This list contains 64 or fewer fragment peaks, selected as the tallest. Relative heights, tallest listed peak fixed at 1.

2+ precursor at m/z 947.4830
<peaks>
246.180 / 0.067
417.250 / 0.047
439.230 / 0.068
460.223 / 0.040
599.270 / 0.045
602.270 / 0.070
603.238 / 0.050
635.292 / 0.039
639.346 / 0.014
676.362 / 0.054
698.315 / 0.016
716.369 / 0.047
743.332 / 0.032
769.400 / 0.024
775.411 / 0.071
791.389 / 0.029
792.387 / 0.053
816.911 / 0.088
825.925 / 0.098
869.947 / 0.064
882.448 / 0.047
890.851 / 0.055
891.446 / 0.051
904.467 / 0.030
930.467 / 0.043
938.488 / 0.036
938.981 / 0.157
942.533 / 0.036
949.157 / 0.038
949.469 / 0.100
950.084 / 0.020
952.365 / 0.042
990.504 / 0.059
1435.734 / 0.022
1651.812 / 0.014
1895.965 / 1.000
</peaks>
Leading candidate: IMTNSSVEKIDTTGNGVK [90%]
Mods: none | Chemical formula: C78H136N22O30S | Calculated monoisotopic mass: 1892.9513 Da | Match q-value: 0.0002 | Protein: Dihydrolipoyl dehydrogenase (SAMN05444388_102205, A0A1M5IQ39) | Observed mass: 1892.951 Da | Order not shown by the fragments: I1-N4, S5-K9, T12-G14, N15-G16, V17-K18
Marked peaks:
246.180,y2
417.250,y4
460.223,b4
676.362,y7
791.389,y8
816.911,y16-NH3 2+
904.467,y9
938.488,precursor-H2O 2+
938.981,precursor-NH3 2+
990.504,b9

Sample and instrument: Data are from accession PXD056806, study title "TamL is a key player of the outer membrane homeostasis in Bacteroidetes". Species of origin: Flavobacterium johnsoniae. Sample details: medium: CYE medium. The protease here was trypsin. Instrument used: timsTOF Pro.